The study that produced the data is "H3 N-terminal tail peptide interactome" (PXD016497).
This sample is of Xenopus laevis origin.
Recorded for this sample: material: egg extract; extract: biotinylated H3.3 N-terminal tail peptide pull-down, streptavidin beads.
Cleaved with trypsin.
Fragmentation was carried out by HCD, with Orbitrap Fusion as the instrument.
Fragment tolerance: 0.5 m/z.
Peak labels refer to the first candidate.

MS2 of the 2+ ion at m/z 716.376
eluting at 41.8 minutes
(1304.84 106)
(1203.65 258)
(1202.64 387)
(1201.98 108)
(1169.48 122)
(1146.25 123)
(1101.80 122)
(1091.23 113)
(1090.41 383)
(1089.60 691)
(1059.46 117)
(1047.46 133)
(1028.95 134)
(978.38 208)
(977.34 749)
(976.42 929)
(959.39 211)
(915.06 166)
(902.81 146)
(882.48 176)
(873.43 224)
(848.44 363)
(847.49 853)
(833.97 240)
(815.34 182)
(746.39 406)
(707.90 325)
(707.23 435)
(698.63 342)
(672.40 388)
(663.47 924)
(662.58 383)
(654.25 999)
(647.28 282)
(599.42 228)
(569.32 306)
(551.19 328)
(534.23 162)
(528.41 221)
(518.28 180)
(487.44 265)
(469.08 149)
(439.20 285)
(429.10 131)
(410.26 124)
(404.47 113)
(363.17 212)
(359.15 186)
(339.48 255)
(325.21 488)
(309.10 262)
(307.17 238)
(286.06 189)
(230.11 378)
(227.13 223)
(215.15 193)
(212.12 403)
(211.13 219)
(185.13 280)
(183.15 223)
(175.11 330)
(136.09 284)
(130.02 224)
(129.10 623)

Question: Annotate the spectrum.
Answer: 175.11 [y1], 518.28 [y4], 647.28 [y5], 746.39 [y6], 847.49 [y7], 976.42 [y8], 1089.60 [y9], 1202.64 [y10], 230.11 [b2], 286.06 [y2-NH3], 212.12 [b2-H2O], 325.21 [b3-H2O], 439.20 [b4-NH3], 707.23 [prec-H2O++], 848.44 [y7 isotope], 1090.41 [y9 isotope], 1203.65 [y10 isotope]

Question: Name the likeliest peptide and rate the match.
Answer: QTIIETVEQSQR
Probability correct: 99%

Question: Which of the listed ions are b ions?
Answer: b2.

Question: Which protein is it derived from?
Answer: Exocyst complex component 3 (exoc3.L, A0A8J0VKK4), residues 714 to 725.

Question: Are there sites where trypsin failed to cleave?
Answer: The peptide contains none.

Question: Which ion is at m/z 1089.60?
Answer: m/z: 1089.60 | Ion: y9 | Description: the last 9 residues (IETVEQSQR), charge 1+